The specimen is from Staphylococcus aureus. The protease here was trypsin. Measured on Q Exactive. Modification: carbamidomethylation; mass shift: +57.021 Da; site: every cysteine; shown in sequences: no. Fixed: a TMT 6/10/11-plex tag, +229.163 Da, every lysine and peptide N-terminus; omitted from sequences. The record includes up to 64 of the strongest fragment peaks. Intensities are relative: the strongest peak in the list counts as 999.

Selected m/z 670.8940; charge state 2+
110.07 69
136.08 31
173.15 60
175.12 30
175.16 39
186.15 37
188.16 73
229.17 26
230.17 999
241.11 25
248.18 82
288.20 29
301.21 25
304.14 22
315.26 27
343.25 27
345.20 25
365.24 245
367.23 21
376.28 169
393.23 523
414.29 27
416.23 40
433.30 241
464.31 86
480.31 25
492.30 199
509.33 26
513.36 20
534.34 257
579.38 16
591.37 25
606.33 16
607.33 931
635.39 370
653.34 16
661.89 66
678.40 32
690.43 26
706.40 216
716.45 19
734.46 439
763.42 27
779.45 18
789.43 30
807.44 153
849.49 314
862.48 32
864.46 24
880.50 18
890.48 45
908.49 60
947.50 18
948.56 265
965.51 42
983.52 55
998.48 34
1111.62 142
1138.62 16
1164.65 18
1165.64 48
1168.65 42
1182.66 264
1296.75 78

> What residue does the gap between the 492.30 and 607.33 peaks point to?
The observed gap, 115.03, agrees with the residue mass of aspartate (D), 115.03.

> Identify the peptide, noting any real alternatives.
YVDVTTGK, 99%

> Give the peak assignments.
136.08 imm(Y)
230.17 cleaved tag
365.24 a1
376.28 y1
393.23 b1
433.30 y2
464.31 a2
492.30 b2
534.34 y3
607.33 b3
635.39 y4
661.89 precursor-H2O++
678.40 a4
706.40 b4
716.45 y5-H2O
734.46 y5
779.45 a5
789.43 b5-H2O
807.44 b5
849.49 y6
880.50 a6
890.48 b6-H2O
908.49 b6
947.50 b7-H2O
948.56 y7
965.51 b7